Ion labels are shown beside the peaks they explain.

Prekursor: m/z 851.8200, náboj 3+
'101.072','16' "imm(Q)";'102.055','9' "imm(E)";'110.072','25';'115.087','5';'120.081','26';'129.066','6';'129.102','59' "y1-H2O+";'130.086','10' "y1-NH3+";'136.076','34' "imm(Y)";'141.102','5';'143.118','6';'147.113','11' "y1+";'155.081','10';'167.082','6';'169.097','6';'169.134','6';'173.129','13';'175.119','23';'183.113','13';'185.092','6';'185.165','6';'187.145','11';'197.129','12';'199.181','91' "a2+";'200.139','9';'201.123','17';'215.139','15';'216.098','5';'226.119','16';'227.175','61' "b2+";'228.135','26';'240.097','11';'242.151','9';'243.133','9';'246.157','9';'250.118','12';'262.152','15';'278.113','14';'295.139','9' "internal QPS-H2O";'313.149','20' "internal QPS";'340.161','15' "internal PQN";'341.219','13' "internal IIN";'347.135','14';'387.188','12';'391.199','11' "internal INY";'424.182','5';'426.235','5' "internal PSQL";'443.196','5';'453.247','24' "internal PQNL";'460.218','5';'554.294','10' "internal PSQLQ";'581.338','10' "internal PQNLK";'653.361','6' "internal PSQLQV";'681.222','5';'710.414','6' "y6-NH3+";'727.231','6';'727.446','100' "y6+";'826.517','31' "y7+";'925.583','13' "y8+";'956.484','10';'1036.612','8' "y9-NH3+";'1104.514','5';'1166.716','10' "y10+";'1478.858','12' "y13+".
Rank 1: IIINYSLEQPSQLQVVPQNLKK selected as M+1 (confidence 0.90)
Mods: none | Chemical formula: C116H194N30O34 | Explained intensity: 59% | Organism: Homo sapiens | Order not fixed by the main ion series: I3-Q9, P10-Q12, L13-Q14, P17-K21

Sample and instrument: The sample originates from Homo sapiens. Sample details: material: primary fibroblasts; treatment: untreated control; extract: nuclear protein fraction; method: LC-MS/MS Q Exactive, data-dependent, label-free. Proteins were cut into peptides with trypsin. Precursor fragmentation: HCD.